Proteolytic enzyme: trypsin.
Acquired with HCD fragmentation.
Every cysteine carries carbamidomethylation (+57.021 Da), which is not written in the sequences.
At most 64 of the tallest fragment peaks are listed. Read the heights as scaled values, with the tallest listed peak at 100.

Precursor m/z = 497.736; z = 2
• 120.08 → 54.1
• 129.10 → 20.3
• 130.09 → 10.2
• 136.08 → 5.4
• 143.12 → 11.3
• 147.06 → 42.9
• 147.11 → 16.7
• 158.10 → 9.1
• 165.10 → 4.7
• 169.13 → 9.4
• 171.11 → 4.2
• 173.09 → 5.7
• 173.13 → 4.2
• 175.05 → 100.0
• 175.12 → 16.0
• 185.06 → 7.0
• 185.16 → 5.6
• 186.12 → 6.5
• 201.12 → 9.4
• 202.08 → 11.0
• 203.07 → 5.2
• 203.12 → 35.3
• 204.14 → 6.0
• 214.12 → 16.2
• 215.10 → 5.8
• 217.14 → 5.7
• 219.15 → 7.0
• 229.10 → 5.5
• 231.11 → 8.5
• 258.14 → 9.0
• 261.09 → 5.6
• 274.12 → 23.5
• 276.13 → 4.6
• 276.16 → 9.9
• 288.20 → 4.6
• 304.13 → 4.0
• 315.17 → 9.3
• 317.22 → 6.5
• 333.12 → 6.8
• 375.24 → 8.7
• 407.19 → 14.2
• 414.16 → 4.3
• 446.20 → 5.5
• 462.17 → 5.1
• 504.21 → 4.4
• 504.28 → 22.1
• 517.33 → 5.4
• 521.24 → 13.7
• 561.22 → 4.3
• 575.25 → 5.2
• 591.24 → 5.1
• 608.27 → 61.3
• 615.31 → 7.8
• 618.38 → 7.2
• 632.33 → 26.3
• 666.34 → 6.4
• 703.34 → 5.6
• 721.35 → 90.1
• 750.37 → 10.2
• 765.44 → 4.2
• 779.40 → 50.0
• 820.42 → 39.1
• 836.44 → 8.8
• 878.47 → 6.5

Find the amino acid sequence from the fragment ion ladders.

Taking the precursor at m/z 497.736 with its charge of 2+, we get a neutral mass of 993.457 Da.

y ladder as read from the C-terminus, with water plus a proton (19.018) as the base:
y1 147.11: +128.09 = K
y2 276.16: +129.05 = E
y3 407.19: +131.03 = M
y4 521.24: +114.05 = N
y5 608.27: +87.03 = S
y6 721.35: +113.08 = L/I
y7 820.42: +99.07 = V
MH+ minus the last y ion: 174.04 = perhaps S + S

The b series goes from the N-terminus, and its starting value is a proton (1.007):
b? 175.05: +174.04 = residues not identified by this step
b? 274.12: +99.07 = V

Result: <174.04>VLSNMEK, incomplete where a mass is shown. L = Leu or Ile.

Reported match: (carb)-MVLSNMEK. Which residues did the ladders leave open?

174.04 = (carb)-M (calculated 174.046)
Calculated mass 993.462 Da; observed 993.457 Da.

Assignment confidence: 0.99
Peak identities: 175.05 b1; 721.35 y6; 608.27 y5; 147.06 a1; 820.42 y7; 274.12 b2; 129.10 y1-H2O; 147.11 y1; 407.19 y3; 521.24 y4; 202.08 internal SN; 130.09 y1-NH3; 276.16 y2; 201.12 internal LS; 315.17 internal LSN; 258.14 y2-H2O; 333.12 internal SNM; 261.09 internal ME; 703.34 y6-H2O; 446.20 internal LSNM; 462.17 internal SNME; 591.24 y5-NH3; 504.21 y4-NH3; 173.13 internal LS-CO